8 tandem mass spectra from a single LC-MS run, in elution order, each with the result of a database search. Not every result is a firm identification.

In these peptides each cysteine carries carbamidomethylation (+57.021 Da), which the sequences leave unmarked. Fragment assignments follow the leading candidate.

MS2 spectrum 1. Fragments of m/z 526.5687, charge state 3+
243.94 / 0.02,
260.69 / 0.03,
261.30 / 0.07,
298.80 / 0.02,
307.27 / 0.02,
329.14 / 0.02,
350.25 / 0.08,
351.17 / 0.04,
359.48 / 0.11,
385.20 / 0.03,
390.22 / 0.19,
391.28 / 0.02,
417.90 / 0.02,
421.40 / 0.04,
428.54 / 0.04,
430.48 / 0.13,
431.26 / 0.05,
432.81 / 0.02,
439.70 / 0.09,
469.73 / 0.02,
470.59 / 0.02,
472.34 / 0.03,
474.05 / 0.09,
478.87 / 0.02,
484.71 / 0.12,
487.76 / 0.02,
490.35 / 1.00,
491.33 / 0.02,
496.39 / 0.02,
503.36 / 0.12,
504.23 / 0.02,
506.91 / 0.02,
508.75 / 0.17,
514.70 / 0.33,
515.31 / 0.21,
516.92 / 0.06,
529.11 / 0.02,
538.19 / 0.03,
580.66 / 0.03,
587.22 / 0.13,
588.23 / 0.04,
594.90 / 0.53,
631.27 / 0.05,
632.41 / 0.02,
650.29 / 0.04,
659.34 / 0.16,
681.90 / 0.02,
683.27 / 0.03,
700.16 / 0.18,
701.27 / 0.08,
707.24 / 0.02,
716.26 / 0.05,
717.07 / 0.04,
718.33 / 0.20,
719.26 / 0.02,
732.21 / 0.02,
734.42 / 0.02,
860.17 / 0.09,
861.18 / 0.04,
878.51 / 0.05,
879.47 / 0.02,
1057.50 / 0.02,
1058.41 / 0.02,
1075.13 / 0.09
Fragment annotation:
261.30: y(2) +NK
390.22: y(3) +E
503.36: y(4) +L
631.27: y(5) +Q
718.33: y(6) +S
359.48: y(6)(2+)
878.51: y(7) +C
439.70: y(7)(2+)
472.34: b(4)
587.22: b(5) +D
700.16: b(6) +L
860.17: b(7) +C
474.05: b(8)(2+) +S
538.19: b(9)(2+) +Q
594.90: b(10)(2+) +L
659.34: b(11)(2+) +E
716.26: b(12)(2+) +N
683.27: b(6)-NH3
650.29: b(11)-H2O(2+)
391.28: y(3) 13C
504.23: y(4) 13C
588.23: b(5) 13C
632.41: y(5) 13C
701.27: b(6) 13C
719.26: y(6) 13C
861.18: b(7) 13C
879.47: y(7) 13C
Peptide candidates:
  PQDMDLCSQLENK | 99%
Monoisotopic mass: 1576.6861 Da; Matched intensity: 47%; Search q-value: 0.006; From protein: Probable helicase senataxin (Setx, A2AKX3); Termini: one end was not made by the enzyme; Stretches of unproven order: P1-M4

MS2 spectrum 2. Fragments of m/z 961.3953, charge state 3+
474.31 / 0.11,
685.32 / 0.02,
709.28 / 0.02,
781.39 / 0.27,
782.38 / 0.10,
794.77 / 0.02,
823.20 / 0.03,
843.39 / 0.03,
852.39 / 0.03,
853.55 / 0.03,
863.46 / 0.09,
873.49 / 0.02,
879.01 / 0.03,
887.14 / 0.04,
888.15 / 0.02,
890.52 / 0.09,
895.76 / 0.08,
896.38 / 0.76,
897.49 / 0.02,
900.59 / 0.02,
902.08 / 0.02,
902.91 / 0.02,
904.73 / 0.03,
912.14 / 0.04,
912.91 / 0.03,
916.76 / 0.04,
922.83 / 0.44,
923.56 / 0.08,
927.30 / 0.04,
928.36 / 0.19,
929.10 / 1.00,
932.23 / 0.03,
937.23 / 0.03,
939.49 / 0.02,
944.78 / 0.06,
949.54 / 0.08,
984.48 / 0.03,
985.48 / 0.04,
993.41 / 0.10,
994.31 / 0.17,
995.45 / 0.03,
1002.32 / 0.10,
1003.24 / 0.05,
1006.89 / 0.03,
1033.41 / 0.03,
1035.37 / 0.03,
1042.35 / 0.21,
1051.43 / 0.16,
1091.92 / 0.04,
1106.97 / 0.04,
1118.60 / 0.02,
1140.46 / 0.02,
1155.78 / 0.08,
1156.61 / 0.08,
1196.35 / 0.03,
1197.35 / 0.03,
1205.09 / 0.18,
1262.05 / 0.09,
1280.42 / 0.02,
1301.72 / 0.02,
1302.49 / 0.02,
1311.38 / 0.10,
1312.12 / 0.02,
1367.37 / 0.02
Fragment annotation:
474.31: y(4)
781.39: y(7) +PPI
852.39: y(8) +A
939.49: y(9) +S
1140.46: y(11) +SN
896.38: y(19)(2+)
843.39: b(14)(2+)
1205.09: b(22)(2+)
1311.38: b(24)(2+) +PD
994.31: b(7)-H3PO4
709.28: b(12)-H3PO4(2+)
923.56: b(17)-H3PO4(2+)
1002.32: b(19)-H3PO4(2+)
1042.35: b(19)-H2O(2+)
1262.05: b(24)-H3PO4(2+)
929.10: parent-H3PO4(3+)
782.38: y(7) 13C
995.45: b(7)-H3PO4 13C
Peptide candidates:
  S[Phospho]RS[Phospho]RS[Phospho]PT[Phospho]PPSAAGLGSNSAPPIPDSR | 55%
  SRS[Phospho]RS[Phospho]PT[Phospho]PPS[Phospho]AAGLGSNSAPPIPDSR | 15%
  S[Phospho]RSRS[Phospho]PT[Phospho]PPS[Phospho]AAGLGSNSAPPIPDSR | 10%
  S[Phospho]RS[Phospho]RS[Phospho]PTPPS[Phospho]AAGLGSNSAPPIPDSR | 10%
From protein: Calcium homeostasis endoplasmic reticulum protein (Cherp, Q8CGZ0)

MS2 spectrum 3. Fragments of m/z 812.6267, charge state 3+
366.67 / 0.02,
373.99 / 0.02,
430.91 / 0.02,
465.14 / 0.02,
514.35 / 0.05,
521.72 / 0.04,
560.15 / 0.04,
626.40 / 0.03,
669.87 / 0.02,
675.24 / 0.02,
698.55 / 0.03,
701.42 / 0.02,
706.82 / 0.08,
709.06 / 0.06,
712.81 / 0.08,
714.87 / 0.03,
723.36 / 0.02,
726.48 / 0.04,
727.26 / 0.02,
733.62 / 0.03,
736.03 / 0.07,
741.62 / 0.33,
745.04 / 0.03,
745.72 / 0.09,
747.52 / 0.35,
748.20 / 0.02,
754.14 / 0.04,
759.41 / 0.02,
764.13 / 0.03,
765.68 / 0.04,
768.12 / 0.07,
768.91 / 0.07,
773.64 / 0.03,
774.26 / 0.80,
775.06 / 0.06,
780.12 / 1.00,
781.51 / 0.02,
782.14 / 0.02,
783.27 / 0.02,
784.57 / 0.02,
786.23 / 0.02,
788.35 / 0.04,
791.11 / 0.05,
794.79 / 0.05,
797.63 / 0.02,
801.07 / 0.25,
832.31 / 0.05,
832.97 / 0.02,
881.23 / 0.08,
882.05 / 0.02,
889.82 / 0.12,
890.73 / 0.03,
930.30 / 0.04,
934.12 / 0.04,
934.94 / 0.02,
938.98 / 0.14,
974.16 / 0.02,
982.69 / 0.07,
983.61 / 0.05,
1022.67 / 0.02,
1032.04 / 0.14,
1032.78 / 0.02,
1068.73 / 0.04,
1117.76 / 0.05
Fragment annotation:
747.52: y(12)(2+)
938.98: y(15)(2+) +DT[Phospho]S
1032.04: y(16)(2+) +W
745.72: y(18)(3+) +GN
774.26: y(19)(3+) +S
560.15: b(5)
675.24: b(6) +D
669.87: y(11)-H3PO4(2+)
698.55: y(12)-H3PO4(2+)
889.82: y(15)-H3PO4(2+)
712.81: y(18)-H3PO4(3+)
741.62: y(19)-H3PO4(3+) or y(13)-H3PO4(2+)
780.12: parent-H3PO4(3+)
Peptide candidates:
  DSGNWDT[Phospho]SGS[Phospho]ELS[Phospho]EGELEKR | 60%
  DSGNWDTS[Phospho]GS[Phospho]ELS[Phospho]EGELEKR | 35%
From protein: Pre-mRNA-processing factor 40 homolog A (Prpf40a, Q9R1C7)

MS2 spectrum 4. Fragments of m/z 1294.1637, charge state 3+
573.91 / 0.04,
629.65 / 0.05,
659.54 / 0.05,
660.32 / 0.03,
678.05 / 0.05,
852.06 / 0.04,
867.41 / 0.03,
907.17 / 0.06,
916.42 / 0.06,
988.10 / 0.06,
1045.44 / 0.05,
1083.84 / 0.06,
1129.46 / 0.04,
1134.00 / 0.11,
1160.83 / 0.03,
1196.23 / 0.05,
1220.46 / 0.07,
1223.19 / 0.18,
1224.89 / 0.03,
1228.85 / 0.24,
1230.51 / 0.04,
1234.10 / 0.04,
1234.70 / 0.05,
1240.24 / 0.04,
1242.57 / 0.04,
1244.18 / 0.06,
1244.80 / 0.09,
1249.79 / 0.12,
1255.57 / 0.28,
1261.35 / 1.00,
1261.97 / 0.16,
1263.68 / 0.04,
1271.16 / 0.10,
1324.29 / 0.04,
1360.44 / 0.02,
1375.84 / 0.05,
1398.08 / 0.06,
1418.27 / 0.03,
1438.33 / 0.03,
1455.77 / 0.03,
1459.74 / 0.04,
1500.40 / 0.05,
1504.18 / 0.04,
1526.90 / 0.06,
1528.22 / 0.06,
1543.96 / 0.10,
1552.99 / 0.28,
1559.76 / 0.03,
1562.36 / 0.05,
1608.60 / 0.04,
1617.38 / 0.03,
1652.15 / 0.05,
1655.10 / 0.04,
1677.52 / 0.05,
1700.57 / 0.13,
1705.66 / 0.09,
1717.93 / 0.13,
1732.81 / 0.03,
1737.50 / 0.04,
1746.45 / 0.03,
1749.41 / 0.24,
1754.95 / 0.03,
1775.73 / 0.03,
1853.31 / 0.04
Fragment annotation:
659.54: y(6)
852.06: y(16)(2+)
916.42: y(17)(2+) +E
1045.44: y(19)(2+) +EE
1271.16: y(24)(2+)
1552.99: y(29)(2+)
1749.41: y(32)(2+) +PS[Phospho]E
1775.73: b(32)(2+)
1455.77: y(28)-H3PO4(2+)
1504.18: y(29)-H3PO4(2+)
1652.15: y(31)-H3PO4(2+)
1134.00: b(21)-H3PO4(2+)
1261.35: parent-H3PO4(3+)
Peptide candidates:
  NST[Phospho]PS[Phospho]EPDS[Phospho]GQGPPAEEEEGEEEAAKEEAEAQGVR | 45%
  NS[Phospho]TPS[Phospho]EPDS[Phospho]GQGPPAEEEEGEEEAAKEEAEAQGVR | 25%
  NS[Phospho]T[Phospho]PSEPDS[Phospho]GQGPPAEEEEGEEEAAKEEAEAQGVR | 25%
From protein: Hepatoma-derived growth factor (Hdgf, P51859)

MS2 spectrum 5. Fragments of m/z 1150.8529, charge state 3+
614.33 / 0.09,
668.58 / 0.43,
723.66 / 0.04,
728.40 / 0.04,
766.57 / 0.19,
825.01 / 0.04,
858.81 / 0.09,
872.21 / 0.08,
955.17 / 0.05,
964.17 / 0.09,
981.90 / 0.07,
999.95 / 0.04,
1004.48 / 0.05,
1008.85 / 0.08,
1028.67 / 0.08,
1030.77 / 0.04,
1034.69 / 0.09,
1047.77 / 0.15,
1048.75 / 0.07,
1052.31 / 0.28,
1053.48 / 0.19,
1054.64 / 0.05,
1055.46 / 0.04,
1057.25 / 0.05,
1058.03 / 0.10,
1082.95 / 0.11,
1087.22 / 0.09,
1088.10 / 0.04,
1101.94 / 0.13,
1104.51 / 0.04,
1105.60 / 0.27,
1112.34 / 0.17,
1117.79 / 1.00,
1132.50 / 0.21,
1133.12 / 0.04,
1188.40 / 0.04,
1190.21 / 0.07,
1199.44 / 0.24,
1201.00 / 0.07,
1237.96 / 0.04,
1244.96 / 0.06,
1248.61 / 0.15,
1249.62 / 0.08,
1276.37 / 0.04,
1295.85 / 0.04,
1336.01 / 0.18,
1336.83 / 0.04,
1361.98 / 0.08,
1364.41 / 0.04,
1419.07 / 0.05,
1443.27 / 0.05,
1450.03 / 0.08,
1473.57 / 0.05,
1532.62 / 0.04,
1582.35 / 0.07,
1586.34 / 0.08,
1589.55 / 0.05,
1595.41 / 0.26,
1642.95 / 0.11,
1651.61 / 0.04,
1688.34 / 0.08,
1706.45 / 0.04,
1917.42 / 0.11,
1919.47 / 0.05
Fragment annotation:
614.33: y(6)
728.40: y(7) +N
1248.61: y(12)
668.58: y(13)(2+) +S
766.57: y(15)(2+) +PV
872.21: y(17)(2+) +PN
964.17: y(19)(2+) +PS
1047.77: y(20)(2+) +S[Phospho]
1244.96: y(23)(2+) +DS[Phospho]L
1706.45: b(15)
1199.44: b(22)(2+)
1532.62: y(29)-H3PO4(2+)
1008.85: b(19)-H3PO4(2+)
1052.31: y(10) or b(20)-H3PO4(2+)
1117.79: parent-H3PO4(3+)
1249.62: y(12) 13C
Peptide candidates:
  AQSTNQTQTDS[Phospho]LS[Phospho]PSPNPVSPVPLNNPTSGPR at M+2 | 25%
  AQSTNQTQTDS[Phospho]LSPS[Phospho]PN[Deamidated]PVSPVPLNNPTSGPR at M+1 | 20%
  AQSTNQTQTDSLS[Phospho]PS[Phospho]PNPVSPVPLNNPTSGPR at M+2 | 10%
  AQS[Phospho]TNQTQTDSLS[Phospho]PSPNPVSPVPLNNPTSGPR at M+2 | 5%

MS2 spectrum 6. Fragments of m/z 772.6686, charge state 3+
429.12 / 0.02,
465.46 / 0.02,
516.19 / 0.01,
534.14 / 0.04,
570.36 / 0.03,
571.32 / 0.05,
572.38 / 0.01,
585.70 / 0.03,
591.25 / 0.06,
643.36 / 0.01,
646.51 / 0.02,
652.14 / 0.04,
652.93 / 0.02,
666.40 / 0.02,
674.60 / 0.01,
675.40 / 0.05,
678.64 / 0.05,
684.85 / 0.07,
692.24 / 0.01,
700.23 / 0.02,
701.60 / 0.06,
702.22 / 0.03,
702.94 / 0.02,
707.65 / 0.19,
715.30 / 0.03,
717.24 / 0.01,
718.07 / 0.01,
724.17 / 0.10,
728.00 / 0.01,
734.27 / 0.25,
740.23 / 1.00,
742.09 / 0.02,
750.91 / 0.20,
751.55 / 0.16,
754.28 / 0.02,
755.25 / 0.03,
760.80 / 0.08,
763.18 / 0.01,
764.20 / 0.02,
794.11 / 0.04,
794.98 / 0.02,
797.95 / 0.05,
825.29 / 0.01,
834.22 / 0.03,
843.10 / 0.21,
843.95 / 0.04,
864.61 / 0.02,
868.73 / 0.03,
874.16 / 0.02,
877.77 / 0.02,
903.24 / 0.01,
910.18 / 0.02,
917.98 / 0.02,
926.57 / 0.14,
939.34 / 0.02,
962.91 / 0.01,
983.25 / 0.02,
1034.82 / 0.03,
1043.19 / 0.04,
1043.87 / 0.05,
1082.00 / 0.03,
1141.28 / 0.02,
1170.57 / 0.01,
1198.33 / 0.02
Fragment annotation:
571.32: y(5)
570.36: y(10)(2+)
750.91: y(13)(2+) +PPS[Phospho]
843.10: y(15)(2+) +PS
926.57: y(16)(2+) +S[Phospho]
794.11: y(15)-H3PO4(2+)
534.14: b(5)-H3PO4
740.23: parent-H3PO4(3+)
572.38: y(5) 13C
Peptide candidates:
  S[Phospho]PSLS[Phospho]PSPPS[Phospho]PIEKTPLGER | 50%
  S[Phospho]PSLS[Phospho]PSPPSPIEKT[Phospho]PLGER | 10%
  SPS[Phospho]LS[Phospho]PSPPS[Phospho]PIEKTPLGER | 5%
  S[Phospho]PSLSPS[Phospho]PPS[Phospho]PIEKTPLGER | 5%

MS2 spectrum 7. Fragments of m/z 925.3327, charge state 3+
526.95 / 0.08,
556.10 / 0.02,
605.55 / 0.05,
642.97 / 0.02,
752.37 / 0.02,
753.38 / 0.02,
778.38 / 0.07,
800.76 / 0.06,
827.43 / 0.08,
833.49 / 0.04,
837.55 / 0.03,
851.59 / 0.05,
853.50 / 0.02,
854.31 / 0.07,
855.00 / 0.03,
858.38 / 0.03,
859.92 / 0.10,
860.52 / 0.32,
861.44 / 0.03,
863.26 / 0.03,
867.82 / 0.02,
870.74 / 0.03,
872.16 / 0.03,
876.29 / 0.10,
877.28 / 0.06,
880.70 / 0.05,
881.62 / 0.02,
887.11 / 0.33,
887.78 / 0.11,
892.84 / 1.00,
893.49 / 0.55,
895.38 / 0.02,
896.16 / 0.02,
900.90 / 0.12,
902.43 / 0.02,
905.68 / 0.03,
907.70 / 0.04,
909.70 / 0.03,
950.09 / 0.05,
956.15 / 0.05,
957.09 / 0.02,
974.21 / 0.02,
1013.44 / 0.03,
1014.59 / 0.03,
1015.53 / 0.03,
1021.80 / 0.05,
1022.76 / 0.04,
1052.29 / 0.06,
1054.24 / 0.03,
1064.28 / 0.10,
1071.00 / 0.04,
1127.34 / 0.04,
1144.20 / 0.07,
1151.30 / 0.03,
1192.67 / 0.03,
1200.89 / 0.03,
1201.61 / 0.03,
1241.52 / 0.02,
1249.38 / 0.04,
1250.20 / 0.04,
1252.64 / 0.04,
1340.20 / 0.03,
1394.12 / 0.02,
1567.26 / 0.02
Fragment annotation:
753.38: y(7)
752.37: y(13)(2+)
1071.00: y(19)(2+)
887.78: y(23)(3+)
876.29: b(7)
900.90: y(17)-H3PO4(2+)
892.84: parent-H3PO4(3+)
877.28: b(7) 13C
Peptide candidates:
  LYLDELEGS[Phospho]GNS[Phospho]GAS[Phospho]CKDSSGEMK | 35%
  LYLDELEGS[Phospho]GNS[Phospho]GASCKDSS[Phospho]GEMK | 10%
  LYLDELEGS[Phospho]GNS[Phospho]GASCKDS[Phospho]SGEMK | 10%
  LYLDELEGS[Phospho]GNSGASCKDS[Phospho]S[Phospho]GEMK | 10%

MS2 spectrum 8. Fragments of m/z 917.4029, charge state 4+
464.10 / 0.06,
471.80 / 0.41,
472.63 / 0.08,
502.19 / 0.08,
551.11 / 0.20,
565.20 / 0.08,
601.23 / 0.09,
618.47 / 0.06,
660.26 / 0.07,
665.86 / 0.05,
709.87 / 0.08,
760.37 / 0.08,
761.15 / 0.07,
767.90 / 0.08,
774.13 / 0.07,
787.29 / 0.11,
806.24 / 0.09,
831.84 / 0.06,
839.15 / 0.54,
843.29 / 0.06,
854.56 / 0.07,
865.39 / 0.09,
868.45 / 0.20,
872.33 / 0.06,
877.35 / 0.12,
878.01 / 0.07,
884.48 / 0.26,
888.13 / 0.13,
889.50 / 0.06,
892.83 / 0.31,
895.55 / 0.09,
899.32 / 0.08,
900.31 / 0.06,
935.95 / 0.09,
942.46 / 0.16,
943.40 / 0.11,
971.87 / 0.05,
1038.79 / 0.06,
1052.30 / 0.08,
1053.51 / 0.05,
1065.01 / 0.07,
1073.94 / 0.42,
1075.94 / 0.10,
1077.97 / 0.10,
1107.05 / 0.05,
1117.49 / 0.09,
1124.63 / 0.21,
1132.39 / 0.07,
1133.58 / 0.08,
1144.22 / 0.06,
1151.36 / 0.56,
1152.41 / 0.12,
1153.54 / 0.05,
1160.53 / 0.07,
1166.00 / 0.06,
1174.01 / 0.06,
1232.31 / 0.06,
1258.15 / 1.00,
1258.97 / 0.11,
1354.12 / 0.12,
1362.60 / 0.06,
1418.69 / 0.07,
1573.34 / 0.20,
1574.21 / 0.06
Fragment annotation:
942.46: y(8)
471.80: y(8)(2+)
565.20: y(10)(2+) +GE
665.86: y(12)(2+) +SD
935.95: y(16)(2+)
1124.63: y(19)(2+) +T[Phospho]PV
1174.01: y(20)(2+) +V
1258.15: y(22)(2+) +PA
551.11: b(6)
884.48: b(9) +TMT
1052.30: b(11) +PA
1151.36: b(12) +V
1418.69: b(15) +PAV
1160.53: y(21)-H3PO4(2+)
1133.58: b(12)-H2O
889.50: b(18)-H2O(2+)
892.83: parent-H3PO4(4+)
943.40: y(8) 13C
1152.41: b(12) 13C
Peptide candidates:
  GPSPLVTMTPAVPAVT[Phospho]PVDEES[Phospho]SDGEPDQEAVQR at M+1 | 40%
  GPSPLVTMTPAVPAVTPVDEES[Phospho]S[Phospho]DGEPDQEAVQR at M+1 | 30%
  GPSPLVTMTPAVPAVT[Phospho]PVDEESS[Phospho]DGEPDQEAVQR at M+1 | 15%
From protein: Serine/threonine-protein kinase SIK3 (Sik3, Q6P4S6)

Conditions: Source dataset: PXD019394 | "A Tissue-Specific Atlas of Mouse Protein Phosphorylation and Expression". The sample was sourced from Mus musculus. Recorded for this sample: run type: fraction series; material: testis; extract: phosphopeptides, SCX-IMAC enrichment; fraction: 2. The proteins underwent trypsin digestion. Setup: LTQ Orbitrap, CID. Low-resolution MS/MS; allow 0.5 m/z on fragment masses.